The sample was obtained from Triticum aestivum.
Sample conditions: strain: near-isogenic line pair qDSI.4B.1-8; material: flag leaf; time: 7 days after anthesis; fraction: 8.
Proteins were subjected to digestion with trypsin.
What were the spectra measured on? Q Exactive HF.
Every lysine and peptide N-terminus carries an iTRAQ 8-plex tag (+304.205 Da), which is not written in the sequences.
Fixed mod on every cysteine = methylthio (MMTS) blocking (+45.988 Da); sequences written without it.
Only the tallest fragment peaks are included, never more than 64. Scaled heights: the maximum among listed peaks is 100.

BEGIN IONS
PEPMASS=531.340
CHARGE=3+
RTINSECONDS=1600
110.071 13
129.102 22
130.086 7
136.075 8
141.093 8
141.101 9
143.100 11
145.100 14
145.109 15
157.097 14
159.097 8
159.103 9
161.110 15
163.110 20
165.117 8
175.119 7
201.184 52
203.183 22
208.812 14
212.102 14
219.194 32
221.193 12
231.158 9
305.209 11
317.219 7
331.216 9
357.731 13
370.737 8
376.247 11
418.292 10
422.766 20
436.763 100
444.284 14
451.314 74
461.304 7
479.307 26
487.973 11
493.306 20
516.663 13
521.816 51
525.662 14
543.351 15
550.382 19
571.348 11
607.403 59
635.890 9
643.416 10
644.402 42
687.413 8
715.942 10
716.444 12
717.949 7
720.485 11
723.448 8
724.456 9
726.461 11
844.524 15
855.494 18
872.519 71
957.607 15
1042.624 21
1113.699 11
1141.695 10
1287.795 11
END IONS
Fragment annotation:
m/z 451.314: y1
m/z 550.382: y2
m/z 607.403: y3
m/z 720.485: y4
m/z 231.158: b1^2
m/z 331.216: b3^2
m/z 872.519: b5
m/z 436.763: b5^2
m/z 493.306: b6^2
m/z 1042.624: b7
m/z 521.816: b7^2
m/z 1141.695: b8
m/z 571.348: b8^2
m/z 543.351: b2-17
m/z 643.416: b3-18
m/z 644.402: b3-17
m/z 370.737: b4-18^2
m/z 855.494: b5-17
m/z 844.524: a5
m/z 1113.699: a8
m/z 525.662: p-17^3
m/z 129.102: internal GV-28
m/z 157.097: internal GV
m/z 212.102: internal PN
m/z 305.209: cleaved tag
Sequence: RVTPNIGVK (near certain, 99%)
PTMs: only the fixed ones
Theoretical neutral mass: 1591.0031 Da
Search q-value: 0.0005
Neutral mass: 1590.998 Da